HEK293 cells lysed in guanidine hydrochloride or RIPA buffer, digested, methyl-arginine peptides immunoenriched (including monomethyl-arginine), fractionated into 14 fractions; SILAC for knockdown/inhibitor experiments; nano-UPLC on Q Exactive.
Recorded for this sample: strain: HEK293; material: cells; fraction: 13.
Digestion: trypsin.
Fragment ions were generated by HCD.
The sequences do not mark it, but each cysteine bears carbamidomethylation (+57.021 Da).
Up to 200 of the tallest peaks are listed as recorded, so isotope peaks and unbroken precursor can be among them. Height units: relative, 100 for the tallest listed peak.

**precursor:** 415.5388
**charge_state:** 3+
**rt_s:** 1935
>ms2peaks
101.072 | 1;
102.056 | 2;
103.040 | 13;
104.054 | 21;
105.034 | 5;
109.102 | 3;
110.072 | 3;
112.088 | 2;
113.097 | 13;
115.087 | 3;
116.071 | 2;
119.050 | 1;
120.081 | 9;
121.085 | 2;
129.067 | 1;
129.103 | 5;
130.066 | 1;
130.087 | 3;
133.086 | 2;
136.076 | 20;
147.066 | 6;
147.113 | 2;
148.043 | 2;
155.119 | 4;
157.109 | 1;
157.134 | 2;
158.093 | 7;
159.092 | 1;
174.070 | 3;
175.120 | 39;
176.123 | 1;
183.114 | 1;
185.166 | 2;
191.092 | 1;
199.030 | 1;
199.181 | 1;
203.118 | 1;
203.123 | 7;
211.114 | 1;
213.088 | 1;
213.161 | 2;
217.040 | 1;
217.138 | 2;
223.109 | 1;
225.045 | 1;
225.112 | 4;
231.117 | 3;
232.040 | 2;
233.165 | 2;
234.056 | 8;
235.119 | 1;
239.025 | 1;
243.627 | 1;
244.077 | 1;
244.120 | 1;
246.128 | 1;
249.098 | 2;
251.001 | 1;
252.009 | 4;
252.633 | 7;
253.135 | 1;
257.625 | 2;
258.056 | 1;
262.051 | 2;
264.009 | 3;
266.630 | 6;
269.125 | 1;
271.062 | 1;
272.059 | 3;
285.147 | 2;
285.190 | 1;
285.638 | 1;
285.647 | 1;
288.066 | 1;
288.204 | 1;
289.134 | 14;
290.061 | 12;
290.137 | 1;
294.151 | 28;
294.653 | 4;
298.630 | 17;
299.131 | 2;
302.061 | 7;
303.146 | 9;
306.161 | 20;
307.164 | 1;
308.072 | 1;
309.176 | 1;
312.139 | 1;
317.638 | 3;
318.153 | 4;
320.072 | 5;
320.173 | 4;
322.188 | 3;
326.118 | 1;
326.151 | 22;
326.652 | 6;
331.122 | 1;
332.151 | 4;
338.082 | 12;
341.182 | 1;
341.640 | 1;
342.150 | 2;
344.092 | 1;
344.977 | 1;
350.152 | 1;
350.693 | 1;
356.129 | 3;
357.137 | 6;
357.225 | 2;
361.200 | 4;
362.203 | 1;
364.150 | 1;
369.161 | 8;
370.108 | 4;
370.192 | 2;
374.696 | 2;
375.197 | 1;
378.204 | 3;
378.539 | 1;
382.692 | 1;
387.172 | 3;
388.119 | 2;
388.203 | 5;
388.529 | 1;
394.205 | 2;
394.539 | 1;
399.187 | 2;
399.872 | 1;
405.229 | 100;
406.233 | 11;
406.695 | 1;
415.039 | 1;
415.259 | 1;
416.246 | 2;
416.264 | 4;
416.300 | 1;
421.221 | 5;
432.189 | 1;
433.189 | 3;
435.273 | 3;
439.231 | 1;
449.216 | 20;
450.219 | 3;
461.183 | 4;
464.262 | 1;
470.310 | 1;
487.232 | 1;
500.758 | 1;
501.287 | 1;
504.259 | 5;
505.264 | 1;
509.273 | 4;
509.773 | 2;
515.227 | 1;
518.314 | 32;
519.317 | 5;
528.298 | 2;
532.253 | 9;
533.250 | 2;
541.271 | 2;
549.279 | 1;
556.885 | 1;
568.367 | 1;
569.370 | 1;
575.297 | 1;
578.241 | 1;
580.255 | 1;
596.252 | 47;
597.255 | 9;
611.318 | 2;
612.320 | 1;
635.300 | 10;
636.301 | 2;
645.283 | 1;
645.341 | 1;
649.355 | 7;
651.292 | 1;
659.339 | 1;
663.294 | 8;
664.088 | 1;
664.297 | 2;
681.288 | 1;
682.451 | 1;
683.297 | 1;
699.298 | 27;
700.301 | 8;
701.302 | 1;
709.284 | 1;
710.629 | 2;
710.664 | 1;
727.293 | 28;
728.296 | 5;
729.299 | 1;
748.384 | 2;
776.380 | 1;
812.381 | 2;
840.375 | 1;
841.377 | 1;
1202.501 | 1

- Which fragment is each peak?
  102.056: imm(E), 104.054: imm(M), 112.088: imm(R-NH3), 136.076: imm(Y), 157.109: y1-H2O, 158.093: y1-NH3, 175.120: y1, 176.123: y1 iso1, 185.166: internal-IV-CO, 203.118: y3++, 203.123: internal-VM-CO, 213.161: internal-IV, 225.112: b3++, 231.117: internal-VM, 289.134: y2-NH3, 290.137: y2-NH3 iso1, 298.630: b4++, 299.131: b4++ iso1, 303.146: b2-NH3, 306.161: y2, 307.164: y2 iso1, 320.173: b2, 364.150: b5++, 388.203: y3-NH3, 394.205: precursor-CH4SO+++, 394.539: precursor-CH4SO+++ iso1, 405.229: y3, 406.233: y3 iso1, 421.221: a3, 432.189: b3-NH3, 433.189: internal-REM[Oxidation], 449.216: b3, 450.219: b3 iso1, 501.287: y4-NH3, 509.273: y8-CH4SO++, 509.773: y8-CH4SO++ iso1, 518.314: y4, 519.317: y4 iso1, 532.253: b4-CH4SO, 541.271: y8++, 578.241: b4-H2O, 596.252: b4, 597.255: b4 iso1, 649.355: y5, 663.294: b5-CH4SO, 664.297: b5-CH4SO iso1, 699.298: a5, 700.301: a5 iso1, 701.302: a5 iso2, 709.284: b5-H2O, 727.293: b5, 728.296: b5 iso1, 729.299: b5 iso2, 776.380: b6-CH4SO, 812.381: a6, 840.375: b6, 841.377: b6 iso1

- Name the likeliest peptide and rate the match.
  YREM[Oxidation]MIVMR
Confidence: very strong
Also possible: nothing close

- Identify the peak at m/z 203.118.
  The signal at m/z 203.118 corresponds to y3++, namely the last 3 residues (VMR), charge 2+.

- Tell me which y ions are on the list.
  y1, y2, y3, y4, y5 and y8.

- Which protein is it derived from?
  DNA repair protein RAD50 (RAD50, Q92878), residues 1104 to 1112.